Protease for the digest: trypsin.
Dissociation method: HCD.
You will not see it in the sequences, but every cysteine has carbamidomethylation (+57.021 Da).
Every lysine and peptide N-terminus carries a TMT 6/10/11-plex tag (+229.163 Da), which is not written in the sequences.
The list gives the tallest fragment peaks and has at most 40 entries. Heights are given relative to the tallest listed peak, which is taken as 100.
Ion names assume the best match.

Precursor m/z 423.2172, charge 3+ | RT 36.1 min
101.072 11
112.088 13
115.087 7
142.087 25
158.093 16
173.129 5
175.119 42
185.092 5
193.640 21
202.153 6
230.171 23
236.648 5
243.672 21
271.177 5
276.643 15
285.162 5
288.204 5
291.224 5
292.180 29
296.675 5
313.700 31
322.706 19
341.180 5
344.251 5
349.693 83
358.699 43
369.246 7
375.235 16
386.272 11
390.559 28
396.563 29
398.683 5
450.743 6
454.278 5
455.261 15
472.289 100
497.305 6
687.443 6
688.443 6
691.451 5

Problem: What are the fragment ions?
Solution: Imm-Q = 101.072 | Imm-R-NH3 = 112.088 | y1-NH3+ = 158.093 | y1+ = 175.119 | int PS = 185.092 | b1++ = 193.640 | intact tag = 230.171 | y4++ = 236.648 | y2-NH3+ = 271.177 | y2+ = 288.204 | b3-H3PO4++ = 292.180 | b4-H3PO4++ = 349.693 | y3+ = 375.235 | b1+ = 386.272 | prec-H3PO4+++ = 390.559 | b4++ = 398.683 | y4-H2O+ = 454.278 | y4-NH3+ = 455.261 | y4+ = 472.289 | b2-NH3+ = 497.305

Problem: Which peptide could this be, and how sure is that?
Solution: RQS(+79.97)DPSIR (confident)